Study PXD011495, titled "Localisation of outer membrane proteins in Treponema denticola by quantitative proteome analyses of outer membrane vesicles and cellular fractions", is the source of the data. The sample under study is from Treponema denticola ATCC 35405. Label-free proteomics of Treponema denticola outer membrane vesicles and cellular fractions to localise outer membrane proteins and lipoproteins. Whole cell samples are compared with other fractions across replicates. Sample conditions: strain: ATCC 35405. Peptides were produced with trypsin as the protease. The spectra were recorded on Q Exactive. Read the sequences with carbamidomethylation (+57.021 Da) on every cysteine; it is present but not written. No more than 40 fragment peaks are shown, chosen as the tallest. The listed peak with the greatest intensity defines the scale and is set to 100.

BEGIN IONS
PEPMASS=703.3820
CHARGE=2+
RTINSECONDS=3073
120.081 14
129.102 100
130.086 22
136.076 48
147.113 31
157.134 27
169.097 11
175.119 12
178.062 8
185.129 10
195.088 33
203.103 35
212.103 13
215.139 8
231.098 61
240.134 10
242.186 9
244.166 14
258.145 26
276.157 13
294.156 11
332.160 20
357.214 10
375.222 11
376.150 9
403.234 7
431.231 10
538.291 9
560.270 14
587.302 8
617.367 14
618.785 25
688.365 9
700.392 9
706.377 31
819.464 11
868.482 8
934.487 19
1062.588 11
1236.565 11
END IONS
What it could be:
#1 TEIKDLPAYVEK (prob. 0.99)
PTMs: none
Formula: C64H104N14O21
Mass error: -0.4 ppm
Intensity explained: 70%
Bond coverage: 9 of 11
Protein's organism: Treponema denticola
Precursor neutral mass: 1404.749 Da
Marked peaks: 129.102 y1-H2O, 231.098 b2, 136.076 imm Y, 203.103 a2, 706.377 y6, 147.113 y1, 258.145 y2-H2O, 130.086 y1-NH3, 332.160 internal PAY, 934.487 y8, 560.270 internal PAYVE, 276.157 y2, 819.464 y7, 375.222 y3, 1062.588 y9, 169.097 internal PA, 357.214 y3-H2O, 431.231 internal PAYV, 688.365 y6-H2O, 242.186 internal IK, 700.392 b6, 538.291 y4, 868.482 b8, 587.302 b5